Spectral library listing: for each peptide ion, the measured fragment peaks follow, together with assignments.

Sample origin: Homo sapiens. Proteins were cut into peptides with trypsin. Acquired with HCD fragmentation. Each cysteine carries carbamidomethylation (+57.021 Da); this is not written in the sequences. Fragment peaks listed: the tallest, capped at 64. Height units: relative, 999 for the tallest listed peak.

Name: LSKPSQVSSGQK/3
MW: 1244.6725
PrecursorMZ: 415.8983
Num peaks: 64
87.056 63
87.100 37
91.896 23
101.071 88 Q immonium
102.055 59
110.072 42
115.050 69
129.066 48
129.102 999 y1-H2O+
130.086 90 y1-NH3+
136.075 31
139.086 13
147.112 123 y1+
155.118 18
173.128 54 a2+
175.071 18
175.119 16
185.092 35
198.123 42
199.108 15
201.123 36 b2+
213.087 46
216.133 102
230.150 39
230.623 19
234.144 52
240.134 68
248.160 200
250.119 13
258.144 36 y2-NH3+
291.671 49
295.139 27 internal PSQ-H2O
297.155 14
313.149 50 internal PSQ
315.166 16 y3-NH3+
332.192 44 y3+
397.207 14
401.220 17
412.223 15
414.204 56
419.222 86 y4+
442.230 14
450.725 30 y9-NH3++
459.236 49 y9++
460.239 96
471.228 35
494.223 18
497.247 14
506.257 203 y5+
511.249 80
515.259 47
537.284 13
565.801 58
605.326 72 y6+
614.314 52
623.351 19 b6-H2O+
624.341 38
641.360 19 b6+
671.367 18
717.368 14
820.412 18 y8+
883.442 14
900.442 35 y9-NH3+
917.468 134 y9+
Probability correct: 99%

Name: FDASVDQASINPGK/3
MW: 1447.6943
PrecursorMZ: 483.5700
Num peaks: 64
186.124 52 y2-H2O+
200.140 48
201.123 77 internal SI
204.134 136 y2+
212.103 41 internal NP
217.097 88
226.082 49
235.107 139 a2+
240.134 56
244.093 114 internal DQ
256.092 64 internal DAS-H2O
263.102 312 b2+
272.070 41
274.103 54 internal DAS
283.176 72 y3-H2O+
301.187 999 y3+
318.138 47
334.138 165 b3+
347.683 137
353.180 47
355.161 78
373.167 121
375.167 43
397.216 45 y4-H2O+
398.204 121 y4-NH3+
398.719 80 y8-H2O++
399.214 26 y8-NH3++
403.161 184 b4-H2O+
415.229 376 y4+
421.170 136 b4+
429.698 55
430.198 67
431.194 84
474.236 56
492.243 53 a5+
502.228 144 b5-H2O+
510.272 41
511.229 86
512.320 45
520.239 115 b5+
528.313 218 y5+
546.753 111
553.270 26
564.241 57
581.267 261
597.315 48
615.345 722 y6+
617.259 46 b6-H2O+
626.367 91
635.266 116 b6+
652.294 97
686.381 418 y7+
694.352 133
727.417 94
738.375 98
745.315 84 b7-H2O+
746.307 41
755.402 292
763.330 43 b7+
779.414 51
797.409 117 y8-NH3+
826.404 107
911.458 26 y9-H2O+
912.453 45
Probability correct: 99%